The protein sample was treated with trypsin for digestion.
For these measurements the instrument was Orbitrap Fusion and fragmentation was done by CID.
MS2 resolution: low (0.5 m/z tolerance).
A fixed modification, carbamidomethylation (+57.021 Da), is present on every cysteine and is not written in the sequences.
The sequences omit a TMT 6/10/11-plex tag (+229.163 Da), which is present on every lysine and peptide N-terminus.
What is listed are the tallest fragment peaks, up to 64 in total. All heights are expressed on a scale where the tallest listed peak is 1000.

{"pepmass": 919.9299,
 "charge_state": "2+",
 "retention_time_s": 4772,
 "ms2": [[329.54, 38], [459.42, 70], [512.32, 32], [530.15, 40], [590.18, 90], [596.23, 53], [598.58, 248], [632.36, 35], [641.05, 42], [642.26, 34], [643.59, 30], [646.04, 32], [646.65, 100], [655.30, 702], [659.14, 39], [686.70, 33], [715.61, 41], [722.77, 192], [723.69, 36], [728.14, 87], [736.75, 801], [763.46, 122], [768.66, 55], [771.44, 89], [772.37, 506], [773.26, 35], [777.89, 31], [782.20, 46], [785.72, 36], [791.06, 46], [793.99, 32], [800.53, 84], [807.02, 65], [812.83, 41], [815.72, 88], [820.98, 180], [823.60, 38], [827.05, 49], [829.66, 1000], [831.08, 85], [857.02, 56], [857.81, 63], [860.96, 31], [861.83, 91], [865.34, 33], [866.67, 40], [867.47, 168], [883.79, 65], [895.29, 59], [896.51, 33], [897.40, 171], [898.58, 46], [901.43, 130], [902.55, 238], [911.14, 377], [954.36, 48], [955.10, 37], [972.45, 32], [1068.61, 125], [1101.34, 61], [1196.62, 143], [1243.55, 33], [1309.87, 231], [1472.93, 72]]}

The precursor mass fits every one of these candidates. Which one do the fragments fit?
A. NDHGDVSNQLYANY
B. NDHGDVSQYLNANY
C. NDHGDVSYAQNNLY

Best fit: A

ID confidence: almost certain
Assignments:
ion	m/z
y6+	771.44
y8+	972.45
y11+	1243.55
b2+	459.42
b3+	596.23
b6+	867.47
b8+	1068.61
b9+	1196.62
b10+	1309.87
b10++	655.30
b11+	1472.93
b11++	736.75
b12++	772.37
b13++	829.66
y4-H2O+	512.32
b12-H2O++	763.46
precursor-H2O++	911.14